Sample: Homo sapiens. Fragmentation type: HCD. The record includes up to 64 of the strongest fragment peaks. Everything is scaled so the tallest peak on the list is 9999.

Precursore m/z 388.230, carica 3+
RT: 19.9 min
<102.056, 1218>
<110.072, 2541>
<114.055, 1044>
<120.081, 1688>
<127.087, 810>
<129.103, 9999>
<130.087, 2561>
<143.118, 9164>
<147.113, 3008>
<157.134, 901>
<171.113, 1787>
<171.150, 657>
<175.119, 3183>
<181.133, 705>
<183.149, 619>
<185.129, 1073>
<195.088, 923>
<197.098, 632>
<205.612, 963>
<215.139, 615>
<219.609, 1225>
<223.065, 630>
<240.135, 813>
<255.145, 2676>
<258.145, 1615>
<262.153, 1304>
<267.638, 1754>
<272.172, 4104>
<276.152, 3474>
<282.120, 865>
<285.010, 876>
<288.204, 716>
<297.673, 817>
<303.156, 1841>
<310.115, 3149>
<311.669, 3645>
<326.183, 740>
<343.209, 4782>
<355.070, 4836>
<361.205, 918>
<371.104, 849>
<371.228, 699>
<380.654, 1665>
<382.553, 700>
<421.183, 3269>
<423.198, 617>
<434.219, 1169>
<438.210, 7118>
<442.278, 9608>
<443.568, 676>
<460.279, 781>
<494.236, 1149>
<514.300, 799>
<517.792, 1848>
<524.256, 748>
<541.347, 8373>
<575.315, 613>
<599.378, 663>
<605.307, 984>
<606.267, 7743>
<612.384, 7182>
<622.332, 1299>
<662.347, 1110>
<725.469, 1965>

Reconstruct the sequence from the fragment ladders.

The precursor ion (m/z 388.230, charge 3+) has a neutral mass of 1161.668 Da.

y ions read from the C-terminal end; the starting point is water plus a proton (19.018):
y1 175.119: +156.101 = R
y2 272.172: +97.053 = P
y3 343.209: +71.037 = A
y4 442.278: +99.069 = V
y5 541.347: +99.069 = V
y6 612.384: +71.037 = A
y7 725.469: +113.085 = L/I
Step from the final y ion to the whole peptide (MH+): 437.21 = a stretch that the mass alone does not identify

b series, read from the N-terminus, starting from a proton (1.007):
b(n) 438.210: +437.203 = a stretch that the mass alone does not identify
b(n) 622.332: +184.122 = maybe A + L/I; order not shown

The steps fix <437.203>LAVVAPR, where a mass stands for residues that they leave open. I and L are not distinguished.

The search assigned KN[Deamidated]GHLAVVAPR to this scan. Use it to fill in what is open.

Gap 437.203 -> KN[Deamidated]GH (437.202)
Whole peptide: calculated 1161.662 Da, measured 1161.668.

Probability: 99%
Fragment matches:
ion	m/z
immonium H	110.072
b2-NH3 2+	114.055
AV-CO internal	143.118
LA-CO internal	157.134
AV internal	171.113
y1	175.119
LA internal	185.129
GH internal	195.088
b4 2+	219.609
y2-NH3	255.145
b5-NH3 2+	267.638
y2	272.172
b5 2+	276.152
b6-NH3 2+	303.156
N[Deamidated]GH internal	310.115
b6 2+	311.669
y3-NH3	326.183
y3	343.209
b7 2+	361.205
prec-NH3 3+	382.553
b4-NH3	421.183
N[Deamidated]GHL internal	423.198
b4	438.210
y4	442.278
y9 2+	460.279
y10 2+	517.792
y5	541.347
b6-NH3	605.307
y6	612.384
b6	622.332
y7	725.469